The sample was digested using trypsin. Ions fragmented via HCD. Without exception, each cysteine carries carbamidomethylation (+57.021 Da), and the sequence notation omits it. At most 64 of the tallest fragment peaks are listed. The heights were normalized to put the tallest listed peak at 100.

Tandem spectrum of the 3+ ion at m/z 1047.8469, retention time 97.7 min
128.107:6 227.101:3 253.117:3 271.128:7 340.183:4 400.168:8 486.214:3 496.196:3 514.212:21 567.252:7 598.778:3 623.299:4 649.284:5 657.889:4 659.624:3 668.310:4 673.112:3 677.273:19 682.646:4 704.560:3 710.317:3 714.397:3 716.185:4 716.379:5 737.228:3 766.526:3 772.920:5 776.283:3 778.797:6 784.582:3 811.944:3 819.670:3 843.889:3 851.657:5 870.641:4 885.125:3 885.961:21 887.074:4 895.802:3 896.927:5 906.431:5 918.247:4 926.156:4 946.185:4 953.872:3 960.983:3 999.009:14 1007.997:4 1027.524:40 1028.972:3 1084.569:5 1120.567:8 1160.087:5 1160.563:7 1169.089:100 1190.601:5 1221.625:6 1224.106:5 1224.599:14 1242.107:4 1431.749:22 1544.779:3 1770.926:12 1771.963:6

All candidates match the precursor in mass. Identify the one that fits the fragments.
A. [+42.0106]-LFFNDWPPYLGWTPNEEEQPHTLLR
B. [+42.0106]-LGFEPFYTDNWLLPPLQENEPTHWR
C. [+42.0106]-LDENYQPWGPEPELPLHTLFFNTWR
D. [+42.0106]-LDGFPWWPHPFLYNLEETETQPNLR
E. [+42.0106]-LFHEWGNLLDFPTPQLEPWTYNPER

Option C. Matched b and y ions by option: 0 for A, 1 for B, 14 for C, 1 for D and 0 for E.

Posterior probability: 99%
Identified fragments: 128.107 -> a1, 227.101 -> int(PE), 253.117 -> b2-H2O, 271.128 -> b2, 340.183 -> int(PEL), 400.168 -> b3, 486.214 -> a4, 496.196 -> b4-H2O, 514.212 -> b4, 567.252 -> int(PWGPE), 649.284 -> a5, 677.273 -> b5, 716.379 -> y11 2+, 772.920 -> y12 2+, 885.961 -> y14 2+, 999.009 -> y16 2+, 1027.524 -> y17 2+, 1120.567 -> y18 2+, 1160.087 -> y19-H2O 2+, 1160.563 -> y19-NH3 2+, 1169.089 -> y19 2+, 1221.625 -> y9, 1224.106 -> y20-H2O 2+, 1224.599 -> y20-NH3 2+, 1431.749 -> y11, 1770.926 -> y14